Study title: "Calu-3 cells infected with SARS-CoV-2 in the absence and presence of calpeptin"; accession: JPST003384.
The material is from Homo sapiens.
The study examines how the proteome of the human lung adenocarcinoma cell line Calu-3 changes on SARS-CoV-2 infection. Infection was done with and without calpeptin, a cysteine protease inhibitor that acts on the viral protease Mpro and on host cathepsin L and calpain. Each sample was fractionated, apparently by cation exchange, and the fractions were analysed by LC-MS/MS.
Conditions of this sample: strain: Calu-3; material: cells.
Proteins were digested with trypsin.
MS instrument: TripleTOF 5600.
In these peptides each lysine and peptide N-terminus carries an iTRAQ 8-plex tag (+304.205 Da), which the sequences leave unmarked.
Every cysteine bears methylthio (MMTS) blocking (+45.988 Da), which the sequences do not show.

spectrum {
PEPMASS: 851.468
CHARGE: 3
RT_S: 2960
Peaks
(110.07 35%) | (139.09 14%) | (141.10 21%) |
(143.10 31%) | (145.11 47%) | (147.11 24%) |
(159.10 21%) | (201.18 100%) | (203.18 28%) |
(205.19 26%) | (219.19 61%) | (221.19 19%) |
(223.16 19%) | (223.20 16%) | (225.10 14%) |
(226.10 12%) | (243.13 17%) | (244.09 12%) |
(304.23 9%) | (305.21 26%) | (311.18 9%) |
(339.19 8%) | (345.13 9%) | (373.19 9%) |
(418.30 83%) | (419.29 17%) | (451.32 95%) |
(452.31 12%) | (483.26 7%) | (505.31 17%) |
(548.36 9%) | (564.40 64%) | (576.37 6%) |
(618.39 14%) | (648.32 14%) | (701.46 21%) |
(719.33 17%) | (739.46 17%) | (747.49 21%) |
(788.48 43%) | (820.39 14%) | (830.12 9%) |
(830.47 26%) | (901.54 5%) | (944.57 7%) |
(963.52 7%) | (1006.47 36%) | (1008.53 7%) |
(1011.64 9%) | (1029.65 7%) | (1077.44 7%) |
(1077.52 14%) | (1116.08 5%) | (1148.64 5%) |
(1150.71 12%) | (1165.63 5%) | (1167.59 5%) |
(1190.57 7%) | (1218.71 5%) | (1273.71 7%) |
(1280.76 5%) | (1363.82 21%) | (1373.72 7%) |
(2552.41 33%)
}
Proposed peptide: ISIEM(ox)NGTLEDQLSHLK - 99%
Elemental formula: C96[13C]14H186N28[15N]2O36S | Theoretical neutral mass: 2551.3777 Da | Explained intensity: 28% | Backbone bonds with an ion: 8 of 16 | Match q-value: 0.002 | Protein: Alpha-actinin-4 (ACTN4, O43707) | Organism: Homo sapiens | Neutral mass: 2551.382 Da | Residues whose order the peaks leave open: S2-N6, G7-L9, E10-D11, Q12-L13
Assigned peaks: y_1 +K = 451.32 | y_2 +L = 564.40 | y_3 +H = 701.46 | y_4 +S = 788.48 | y_6 +QL = 1029.65 | y_8 +ED = 1273.71 | b_1 +I = 418.30 | b_6 = 1008.53 | y_6-H2O = 1011.64 | imm. H = 110.07